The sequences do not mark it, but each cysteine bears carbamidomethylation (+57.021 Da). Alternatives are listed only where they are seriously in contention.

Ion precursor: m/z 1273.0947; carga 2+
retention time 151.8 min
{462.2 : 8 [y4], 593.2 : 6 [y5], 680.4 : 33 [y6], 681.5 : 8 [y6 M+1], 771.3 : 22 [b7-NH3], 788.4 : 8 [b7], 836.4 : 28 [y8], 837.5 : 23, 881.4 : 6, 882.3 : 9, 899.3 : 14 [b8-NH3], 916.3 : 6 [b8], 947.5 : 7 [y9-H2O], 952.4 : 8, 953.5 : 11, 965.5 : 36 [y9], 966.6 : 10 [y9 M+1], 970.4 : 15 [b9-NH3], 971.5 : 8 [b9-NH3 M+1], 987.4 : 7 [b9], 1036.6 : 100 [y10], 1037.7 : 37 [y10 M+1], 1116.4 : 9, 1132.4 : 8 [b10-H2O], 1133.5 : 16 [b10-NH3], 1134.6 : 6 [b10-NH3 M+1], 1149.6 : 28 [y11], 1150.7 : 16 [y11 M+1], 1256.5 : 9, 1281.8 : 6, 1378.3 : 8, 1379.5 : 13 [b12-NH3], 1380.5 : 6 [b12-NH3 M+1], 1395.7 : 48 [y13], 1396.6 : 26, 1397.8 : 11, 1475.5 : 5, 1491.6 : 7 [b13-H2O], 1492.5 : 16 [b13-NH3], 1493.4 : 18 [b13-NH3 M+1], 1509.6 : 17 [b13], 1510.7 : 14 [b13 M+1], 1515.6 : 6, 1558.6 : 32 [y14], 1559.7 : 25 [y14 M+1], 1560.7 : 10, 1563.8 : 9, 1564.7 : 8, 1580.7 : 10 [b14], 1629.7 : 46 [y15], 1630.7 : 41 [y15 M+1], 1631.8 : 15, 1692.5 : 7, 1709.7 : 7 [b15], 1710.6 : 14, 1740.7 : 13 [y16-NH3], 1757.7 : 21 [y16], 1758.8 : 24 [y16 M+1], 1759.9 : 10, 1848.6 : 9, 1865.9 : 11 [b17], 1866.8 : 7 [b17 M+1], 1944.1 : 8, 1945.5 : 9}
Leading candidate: NSQTGNWQAYDMIAEGVSMITTK
Assignment confidence: high
Modified residues: none
Calculated mass: 2544.1625 Da
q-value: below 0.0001
Precursor neutral mass: 2544.175 Da

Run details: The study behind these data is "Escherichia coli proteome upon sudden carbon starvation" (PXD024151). The sample was obtained from Escherichia coli. Recorded for this sample: material: cells. Cleaved with trypsin. The measurements used LTQ Orbitrap Elite as the mass spectrometer and CID for fragmentation. Fragment m/z values are accurate only to about 0.5.